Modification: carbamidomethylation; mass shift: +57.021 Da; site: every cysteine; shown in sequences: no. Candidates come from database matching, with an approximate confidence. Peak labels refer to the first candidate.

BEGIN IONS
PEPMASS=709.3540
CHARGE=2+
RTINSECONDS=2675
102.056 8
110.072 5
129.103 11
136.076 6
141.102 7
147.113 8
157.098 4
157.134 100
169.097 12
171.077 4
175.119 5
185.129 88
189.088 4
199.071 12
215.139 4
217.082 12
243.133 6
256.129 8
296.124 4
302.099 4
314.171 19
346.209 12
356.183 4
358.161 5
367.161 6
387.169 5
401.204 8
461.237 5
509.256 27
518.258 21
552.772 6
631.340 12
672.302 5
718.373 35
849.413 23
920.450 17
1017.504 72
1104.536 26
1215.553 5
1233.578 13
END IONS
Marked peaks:
E immonium 102.06
y1-H2O+ 129.10
internal-PA-CO 141.10
y1+ 147.11
a2+ 157.13
internal-PA 169.10
b2+ 185.13
internal-ES-CO 189.09
internal-ES-H2O 199.07
internal-LE-CO 215.14
internal-ES 217.08
internal-LE 243.13
internal-SPA 256.13
b3+ 314.17
y3+ 346.21
internal-SPAM 387.17
b4+ 401.20
y4+ 461.24
y10++ 509.26
y5+ 518.26
y11++ 552.77
y6+ 631.34
y7+ 718.37
y8+ 849.41
y9+ 920.45
y10+ 1017.50
y11+ 1104.54
y12+ 1233.58
Call: ALESPAMSLGDAQK (confident, 99%)
Mods: none
Precursor mass error: +1.1 ppm
Intensity explained: 91%
Cleavages seen: 11 of 13
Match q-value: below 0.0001
Species: Myxococcus xanthus
Observed mass: 1416.693 Da
Order not shown by the fragments: A1-L2, A12-Q13

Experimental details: Species of origin: Myxococcus xanthus DK 1622. Experimental condition: strain: DK1622 derivative. Proteins were proteolysed with trypsin. Run on Q Exactive.